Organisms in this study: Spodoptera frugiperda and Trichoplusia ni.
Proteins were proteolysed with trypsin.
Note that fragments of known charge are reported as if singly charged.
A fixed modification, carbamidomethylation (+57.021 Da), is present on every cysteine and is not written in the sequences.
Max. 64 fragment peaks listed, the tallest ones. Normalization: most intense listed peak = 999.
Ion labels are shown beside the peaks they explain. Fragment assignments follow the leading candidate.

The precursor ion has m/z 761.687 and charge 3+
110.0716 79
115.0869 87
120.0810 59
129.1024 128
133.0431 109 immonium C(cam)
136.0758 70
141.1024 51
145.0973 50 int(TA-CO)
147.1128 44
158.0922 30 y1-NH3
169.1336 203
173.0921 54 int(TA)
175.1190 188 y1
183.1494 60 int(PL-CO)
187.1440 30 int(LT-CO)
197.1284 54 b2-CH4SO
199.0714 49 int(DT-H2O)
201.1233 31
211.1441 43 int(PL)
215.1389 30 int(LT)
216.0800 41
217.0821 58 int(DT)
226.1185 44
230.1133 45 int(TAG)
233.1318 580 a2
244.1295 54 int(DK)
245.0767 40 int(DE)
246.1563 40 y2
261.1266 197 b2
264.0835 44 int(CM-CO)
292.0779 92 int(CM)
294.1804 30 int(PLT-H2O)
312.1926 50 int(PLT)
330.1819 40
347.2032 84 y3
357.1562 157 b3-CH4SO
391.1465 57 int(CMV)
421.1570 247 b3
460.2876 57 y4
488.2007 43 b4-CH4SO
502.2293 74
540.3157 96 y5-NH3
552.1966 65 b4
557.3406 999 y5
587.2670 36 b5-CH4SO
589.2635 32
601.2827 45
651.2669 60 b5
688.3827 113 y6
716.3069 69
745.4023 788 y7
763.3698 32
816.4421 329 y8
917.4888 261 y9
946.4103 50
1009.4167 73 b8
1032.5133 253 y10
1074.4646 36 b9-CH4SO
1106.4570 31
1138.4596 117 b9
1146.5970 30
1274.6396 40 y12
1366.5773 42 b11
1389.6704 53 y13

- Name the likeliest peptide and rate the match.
  M[+15.9949]LCMVDKDELDTAGMPLTAR
P(correct): 0.99

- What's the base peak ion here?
  At m/z 557.3406 the ion is y5, which denotes the last 5 residues (PLTAR), charge 1+.

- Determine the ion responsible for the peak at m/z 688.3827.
  mz=688.3827; ion=y6; description=the last 6 residues (MPLTAR), charge 1+

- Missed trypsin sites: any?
  1 missed, following K7.

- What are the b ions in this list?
  b2, b3, b4, b5, b8, b9 and b11.